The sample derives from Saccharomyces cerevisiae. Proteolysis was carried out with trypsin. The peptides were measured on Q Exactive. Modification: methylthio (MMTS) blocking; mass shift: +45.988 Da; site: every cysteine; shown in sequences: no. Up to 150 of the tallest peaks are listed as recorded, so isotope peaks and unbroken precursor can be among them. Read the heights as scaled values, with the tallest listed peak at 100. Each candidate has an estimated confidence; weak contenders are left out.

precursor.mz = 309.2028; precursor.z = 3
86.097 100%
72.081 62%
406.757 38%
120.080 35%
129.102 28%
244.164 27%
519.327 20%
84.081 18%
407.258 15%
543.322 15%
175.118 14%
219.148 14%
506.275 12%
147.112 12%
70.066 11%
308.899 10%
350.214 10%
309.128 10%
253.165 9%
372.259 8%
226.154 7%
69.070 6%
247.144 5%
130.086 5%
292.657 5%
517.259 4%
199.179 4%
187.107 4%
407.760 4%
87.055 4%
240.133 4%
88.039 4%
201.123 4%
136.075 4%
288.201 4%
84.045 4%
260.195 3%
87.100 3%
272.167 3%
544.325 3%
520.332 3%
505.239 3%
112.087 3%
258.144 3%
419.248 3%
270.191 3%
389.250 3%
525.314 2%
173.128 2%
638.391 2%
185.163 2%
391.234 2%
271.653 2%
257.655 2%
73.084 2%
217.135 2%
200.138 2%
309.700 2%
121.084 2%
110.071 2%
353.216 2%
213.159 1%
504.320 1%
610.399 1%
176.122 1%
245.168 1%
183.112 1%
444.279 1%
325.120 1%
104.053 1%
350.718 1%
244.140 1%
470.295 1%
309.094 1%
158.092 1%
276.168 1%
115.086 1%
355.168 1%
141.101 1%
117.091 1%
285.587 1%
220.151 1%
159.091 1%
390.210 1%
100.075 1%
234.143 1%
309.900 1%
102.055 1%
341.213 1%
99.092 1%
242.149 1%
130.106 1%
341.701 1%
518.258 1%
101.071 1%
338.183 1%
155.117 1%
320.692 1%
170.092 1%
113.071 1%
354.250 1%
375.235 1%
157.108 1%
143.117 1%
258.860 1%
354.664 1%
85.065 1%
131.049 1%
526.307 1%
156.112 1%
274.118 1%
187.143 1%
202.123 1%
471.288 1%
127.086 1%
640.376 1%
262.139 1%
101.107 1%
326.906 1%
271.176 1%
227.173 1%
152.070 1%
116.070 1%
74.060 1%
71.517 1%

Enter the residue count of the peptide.
It contains 8 residues.

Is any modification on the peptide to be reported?
No reportable modification.

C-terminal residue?
Arginine, written R.

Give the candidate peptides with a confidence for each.
IIRPSALR (very strong)

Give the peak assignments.
70.066 imm(P)
86.097 imm(L/I)
87.100 imm(L/I) M+1
112.087 imm(R-NH3)
157.108 y1-H2O
158.092 y1-NH3
175.118 y1
176.122 y1 M+1
199.179 a2
227.173 b2
270.191 y2-H2O
271.176 y2-NH3
272.167 y5 2+
288.201 y2
341.213 y6-H2O 2+
341.701 y6-NH3 2+
350.214 y6 2+
350.718 y6 2+ M+1
406.757 y7 2+
407.258 y7 2+ M+1
407.760 y7 2+ M+2
525.314 y5-H2O
543.322 y5
544.325 y5 M+1
610.399 a6
638.391 b6

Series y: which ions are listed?
y1, y2, y5, y6 and y7.

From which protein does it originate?
Ribosome biogenesis protein NSA2 (NSA2, P40078), residues 171 to 178.

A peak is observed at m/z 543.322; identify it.
The peak at m/z 543.322 belongs to y5, i.e. the last 5 residues (PSALR), charge 1+.